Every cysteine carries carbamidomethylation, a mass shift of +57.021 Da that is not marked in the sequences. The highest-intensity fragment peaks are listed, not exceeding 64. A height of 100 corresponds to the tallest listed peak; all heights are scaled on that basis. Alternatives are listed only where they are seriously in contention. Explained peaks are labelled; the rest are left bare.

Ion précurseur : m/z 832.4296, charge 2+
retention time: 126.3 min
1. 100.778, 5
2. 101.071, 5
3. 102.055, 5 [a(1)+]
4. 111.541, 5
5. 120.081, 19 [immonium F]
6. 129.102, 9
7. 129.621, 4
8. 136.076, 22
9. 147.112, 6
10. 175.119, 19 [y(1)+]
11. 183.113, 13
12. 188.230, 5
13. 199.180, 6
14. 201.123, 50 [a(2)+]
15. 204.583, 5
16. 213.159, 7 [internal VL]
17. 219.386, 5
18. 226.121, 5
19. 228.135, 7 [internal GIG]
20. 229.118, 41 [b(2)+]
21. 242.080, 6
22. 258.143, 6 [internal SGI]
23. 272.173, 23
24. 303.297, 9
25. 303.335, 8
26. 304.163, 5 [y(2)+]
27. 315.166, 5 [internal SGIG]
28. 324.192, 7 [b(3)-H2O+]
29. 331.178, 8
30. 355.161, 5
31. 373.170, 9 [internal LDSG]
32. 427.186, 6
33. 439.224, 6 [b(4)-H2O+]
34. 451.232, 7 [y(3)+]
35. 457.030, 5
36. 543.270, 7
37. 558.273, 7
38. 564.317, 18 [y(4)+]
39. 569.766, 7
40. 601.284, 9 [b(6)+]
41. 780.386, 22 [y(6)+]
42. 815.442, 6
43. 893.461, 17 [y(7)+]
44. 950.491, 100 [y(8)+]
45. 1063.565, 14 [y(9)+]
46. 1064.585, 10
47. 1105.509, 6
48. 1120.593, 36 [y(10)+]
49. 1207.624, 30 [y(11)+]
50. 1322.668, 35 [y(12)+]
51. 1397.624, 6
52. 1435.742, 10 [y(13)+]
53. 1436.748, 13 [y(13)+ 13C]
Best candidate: EVLDSGIGLTDLFER
Assignment confidence: 0.99
Chemical formula: C73H118N18O26
Backbone bonds with an ion: 12 of 14
Order taken from the database: E1-V2, T10-D11

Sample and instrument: Peptides were produced with trypsin as the protease. Peptide fragmentation: HCD.